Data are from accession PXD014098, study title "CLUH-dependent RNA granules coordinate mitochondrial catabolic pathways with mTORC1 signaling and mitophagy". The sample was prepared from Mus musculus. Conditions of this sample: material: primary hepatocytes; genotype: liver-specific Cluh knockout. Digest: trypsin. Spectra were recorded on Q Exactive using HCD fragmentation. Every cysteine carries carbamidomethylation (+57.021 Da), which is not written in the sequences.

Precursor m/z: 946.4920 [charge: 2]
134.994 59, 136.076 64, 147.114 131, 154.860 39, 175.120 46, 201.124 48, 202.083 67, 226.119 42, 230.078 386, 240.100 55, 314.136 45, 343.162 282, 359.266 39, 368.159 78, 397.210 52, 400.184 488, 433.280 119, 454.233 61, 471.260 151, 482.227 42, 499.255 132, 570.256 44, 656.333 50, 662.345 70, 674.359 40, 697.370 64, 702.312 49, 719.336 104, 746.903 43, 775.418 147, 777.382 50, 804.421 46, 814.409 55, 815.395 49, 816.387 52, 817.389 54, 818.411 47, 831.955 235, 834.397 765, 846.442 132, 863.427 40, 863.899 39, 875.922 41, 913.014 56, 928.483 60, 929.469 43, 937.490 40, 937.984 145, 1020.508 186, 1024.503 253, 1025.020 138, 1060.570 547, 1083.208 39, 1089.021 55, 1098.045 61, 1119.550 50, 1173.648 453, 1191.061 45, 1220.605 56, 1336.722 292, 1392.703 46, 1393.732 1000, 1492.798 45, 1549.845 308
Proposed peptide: NDLGVGYLLLGDNDSAKK [near certain, 99%]
Modifications: none
Mass error: +0.4 ppm
Share of listed intensity explained: 76%
Bond coverage: 12 of 17
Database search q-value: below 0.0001
Organism: Mus musculus
Residues the ladder does not order: N1-D2, N13-D14, S15-K17
Peak labels: y_13 at 1393.732 | y_8 at 834.397 | y_10 at 1060.570 | b_4 at 400.184 | y_11 at 1173.648 | b_2 at 230.078 | y_15 at 1549.845 | y_12 at 1336.722 | b_3 at 343.162 | y_16++ at 831.955 | a_5 at 471.260 | y_15++ at 775.418 | parent-NH3++ at 937.984 | b_5 at 499.255 | y_1 at 147.114 | y_4 at 433.280 | b_7 at 719.336 | y_6 at 662.345 | a_2 at 202.083 | immonium Y at 136.076 | y_13++ at 697.370 | b_9-NH3 at 928.483 | b_8-H2O at 814.409 | y_8-H2O 13C at 817.389 | y_8-H2O at 816.387 | y_7 at 777.382 | b_8-NH3 at 815.395 | b_7-NH3 at 702.312 | y_14 at 1492.798 | y_9-H2O at 929.469 | y_14++ at 746.903 | b_5-NH3 at 482.227 | parent-H2O++ at 937.490